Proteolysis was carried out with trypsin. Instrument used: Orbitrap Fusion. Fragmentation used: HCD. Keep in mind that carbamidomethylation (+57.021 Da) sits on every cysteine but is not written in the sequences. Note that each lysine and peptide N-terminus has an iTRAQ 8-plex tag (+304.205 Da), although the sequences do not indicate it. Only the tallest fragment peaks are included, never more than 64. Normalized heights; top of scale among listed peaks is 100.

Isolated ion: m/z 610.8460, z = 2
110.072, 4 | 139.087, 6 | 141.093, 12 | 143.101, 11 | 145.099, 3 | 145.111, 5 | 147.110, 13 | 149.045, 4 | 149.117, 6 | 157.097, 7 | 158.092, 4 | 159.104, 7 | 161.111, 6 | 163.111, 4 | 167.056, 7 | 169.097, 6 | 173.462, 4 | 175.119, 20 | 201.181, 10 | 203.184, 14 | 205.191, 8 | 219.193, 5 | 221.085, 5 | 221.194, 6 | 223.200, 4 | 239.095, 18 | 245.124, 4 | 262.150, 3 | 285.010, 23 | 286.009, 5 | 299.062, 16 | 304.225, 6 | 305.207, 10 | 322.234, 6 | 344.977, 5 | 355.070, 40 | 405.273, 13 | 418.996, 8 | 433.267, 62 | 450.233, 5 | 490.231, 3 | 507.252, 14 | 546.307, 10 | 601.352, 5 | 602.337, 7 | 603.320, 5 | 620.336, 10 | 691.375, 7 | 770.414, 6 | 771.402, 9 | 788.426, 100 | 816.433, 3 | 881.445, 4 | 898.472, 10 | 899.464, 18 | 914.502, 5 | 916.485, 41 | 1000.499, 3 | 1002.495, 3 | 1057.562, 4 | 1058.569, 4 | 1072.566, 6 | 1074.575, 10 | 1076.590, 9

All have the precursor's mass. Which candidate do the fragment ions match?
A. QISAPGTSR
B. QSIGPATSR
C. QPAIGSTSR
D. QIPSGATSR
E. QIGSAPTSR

Chosen: C (QPAIGSTSR).

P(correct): 0.99
Ions assigned:
- y1-NH3, 158.092
- y1, 175.119
- y2-NH3, 245.124
- y2, 262.150
- a1, 405.273
- b1, 433.267
- y4, 450.233
- y5-NH3, 490.231
- y5, 507.252
- b3, 601.352
- precursor-NH3^2+, 602.337
- y6-NH3, 603.320
- y6, 620.336
- y7, 691.375
- y8-H2O, 770.414
- y8-NH3, 771.402
- y8, 788.426